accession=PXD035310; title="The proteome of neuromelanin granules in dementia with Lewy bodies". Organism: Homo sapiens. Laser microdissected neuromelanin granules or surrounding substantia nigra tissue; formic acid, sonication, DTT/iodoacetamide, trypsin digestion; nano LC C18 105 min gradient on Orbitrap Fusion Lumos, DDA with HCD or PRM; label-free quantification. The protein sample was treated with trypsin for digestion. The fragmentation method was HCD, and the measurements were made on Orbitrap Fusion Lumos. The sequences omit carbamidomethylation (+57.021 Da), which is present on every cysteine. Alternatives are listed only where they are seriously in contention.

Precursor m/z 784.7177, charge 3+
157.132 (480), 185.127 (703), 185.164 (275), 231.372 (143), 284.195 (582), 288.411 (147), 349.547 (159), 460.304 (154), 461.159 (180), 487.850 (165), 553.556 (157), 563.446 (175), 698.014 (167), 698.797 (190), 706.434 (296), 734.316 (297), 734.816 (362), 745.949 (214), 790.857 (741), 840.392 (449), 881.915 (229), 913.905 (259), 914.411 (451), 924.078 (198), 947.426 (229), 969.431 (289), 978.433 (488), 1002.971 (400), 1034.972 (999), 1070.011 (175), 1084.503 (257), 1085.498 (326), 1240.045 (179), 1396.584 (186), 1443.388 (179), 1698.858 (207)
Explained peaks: 157.132: a2+, 185.127: b2+, 284.195: b3+, 698.797: y11++, 734.316: y12++, 734.816: y12++ isotope, 790.857: y13++, 840.392: y14++, 881.915: y15-CH4SO++, 913.905: y15++, 914.411: y15++ isotope, 969.431: y16-H2O++, 978.433: y16++, 1002.971: y17-CH4SO++, 1034.972: y17++, 1084.503: y18++, 1396.584: y11+
Shortlist:
* ALVIEM[+15.9949]VLATDM[+15.9949]SCHFQQVK	90%
Share of listed intensity explained: 66%
Bond coverage: 8 of 19
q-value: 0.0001
Protein match: Dual specificity calcium/calmodulin-dependent 3',5'-cyclic nucleotide phosphodiesterase 1B (PDE1B, Q01064)
Taxon: Homo sapiens
Residues the ladder does not order: A1-L2, T10-K20